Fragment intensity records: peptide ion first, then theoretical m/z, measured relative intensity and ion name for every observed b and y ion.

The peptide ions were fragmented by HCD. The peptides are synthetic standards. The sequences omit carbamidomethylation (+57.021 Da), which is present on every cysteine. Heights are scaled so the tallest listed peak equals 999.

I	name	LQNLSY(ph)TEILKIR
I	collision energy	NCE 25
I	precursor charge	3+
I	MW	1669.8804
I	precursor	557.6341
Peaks
175.119[20] (y1)
242.150[290] (b2)
288.203[20] (y2)
321.737[20] (y5²⁺)
356.193[70] (b3)
416.298[40] (y3)
469.277[20] (b4)
529.382[50] (y4)
558.297[220] (y8²⁺)
601.813[340] (y9²⁺)
642.466[20] (y5)
658.355[210] (y10²⁺)
715.376[999] (y11²⁺)
779.405[20] (y12²⁺)
872.556[20] (y7)
1115.586[10] (y8)
1202.618[30] (y9)
$$$$

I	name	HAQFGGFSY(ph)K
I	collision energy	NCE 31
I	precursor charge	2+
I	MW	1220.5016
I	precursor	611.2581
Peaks
147.113[380] (y1)
209.103[999] (b2)
337.162[110] (b3)
390.142[270] (y2)
477.174[260] (y3)
484.230[60] (b4)
541.252[40] (b5)
598.273[60] (b6)
624.243[70] (y4)
681.264[70] (y5)
738.286[410] (y6)
745.342[50] (b7)
832.374[50] (b8)
885.354[490] (y7)
1013.413[70] (y8)
1084.450[500] (y9)
$$$$

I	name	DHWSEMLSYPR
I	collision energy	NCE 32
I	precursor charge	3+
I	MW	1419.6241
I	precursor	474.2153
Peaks
175.119[140] (y1)
253.093[270] (b2)
272.172[240] (y2)
435.235[190] (y3)
439.172[200] (b3)
522.267[999] (y4)
526.204[110] (b4)
635.351[320] (y5)
655.247[300] (b5)
766.392[30] (y6)
786.288[210] (b6)
$$$$

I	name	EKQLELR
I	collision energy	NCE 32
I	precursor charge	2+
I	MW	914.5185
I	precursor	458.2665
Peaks
175.119[160] (y1)
258.145[30] (b2)
288.203[390] (y2)
329.698[10] (y5²⁺)
386.203[110] (b3)
393.745[130] (y6²⁺)
417.246[280] (y3)
530.330[579] (y4)
658.388[999] (y5)
786.483[30] (y6)
$$$$

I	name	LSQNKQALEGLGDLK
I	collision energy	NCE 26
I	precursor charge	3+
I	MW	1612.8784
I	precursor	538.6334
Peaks
147.113[80] (y1)
201.123[150] (b2)
260.197[200] (y2)
329.182[30] (b3)
350.193[100] (b6²⁺)
366.200[20] (y7²⁺)
375.224[40] (y3)
385.711[250] (b7²⁺)
422.742[80] (y8²⁺)
432.245[240] (y4)
442.253[160] (b8²⁺)
506.775[130] (b9²⁺)
535.285[60] (b10²⁺)
545.329[90] (y5)
571.320[90] (b5)
602.351[909] (y6)
643.359[110] (y12²⁺)
699.378[190] (b6)
707.388[180] (y13²⁺)
731.393[999] (y7)
750.904[270] (y14²⁺)
770.416[340] (b7)
844.477[290] (y8)
883.500[110] (b8)
915.515[160] (y9)
1043.573[30] (y10)
1069.564[30] (b10)
$$$$

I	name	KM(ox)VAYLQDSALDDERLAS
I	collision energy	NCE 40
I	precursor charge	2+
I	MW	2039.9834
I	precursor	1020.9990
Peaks
177.087[10] (y2)
276.138[140] (b2)
375.206[60] (b3)
446.272[250] (y4)
575.315[999] (y5)
609.307[30] (b5)
690.342[370] (y6)
805.369[90] (y7)
918.453[80] (y8)
989.490[130] (y9)
1076.522[370] (y10)
1191.549[120] (y11)
1319.607[70] (y12)
1432.691[70] (y13)
$$$$

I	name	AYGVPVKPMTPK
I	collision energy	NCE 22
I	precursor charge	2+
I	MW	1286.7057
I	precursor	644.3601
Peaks
235.108[80] (b2)
244.166[150] (y2)
292.129[220] (b3)
391.198[310] (b4)
449.265[340] (y8²⁺)
488.250[30] (b5)
498.799[50] (y9²⁺)
527.310[140] (y10²⁺)
573.307[60] (y5)
608.842[40] (y11²⁺)
715.414[30] (b7)
800.470[30] (y7)
897.523[999] (y8)
1044.555[100] (b10)
1053.613[60] (y10)
$$$$

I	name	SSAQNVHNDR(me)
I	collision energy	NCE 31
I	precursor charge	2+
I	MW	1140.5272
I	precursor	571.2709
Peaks
175.071[180] (b2)
189.135[410] (y1)
384.691[50] (y6²⁺)
418.204[320] (y3)
448.720[80] (y7²⁺)
484.239[390] (y8²⁺)
527.755[210] (y9²⁺)
555.263[999] (y4)
654.332[280] (y5)
768.375[609] (y6)
896.433[240] (y7)
967.470[70] (y8)
$$$$

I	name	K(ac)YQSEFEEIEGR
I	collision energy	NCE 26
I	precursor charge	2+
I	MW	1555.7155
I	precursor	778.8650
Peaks
175.119[30] (y1)
232.140[210] (y2)
334.176[649] (b2)
361.183[280] (y3)
462.235[420] (b3)
474.267[200] (y4)
549.267[80] (b4)
603.310[250] (y5)
612.281[70] (y10²⁺)
678.309[80] (b5)
693.812[30] (y11²⁺)
732.352[250] (y6)
825.378[40] (b6)
879.421[519] (y7)
954.420[40] (b7)
1008.463[310] (y8)
1083.463[50] (b8)
1095.495[999] (y9)
1196.547[40] (b9)
1223.554[989] (y10)
1325.590[30] (b10)
1386.617[220] (y11)
$$$$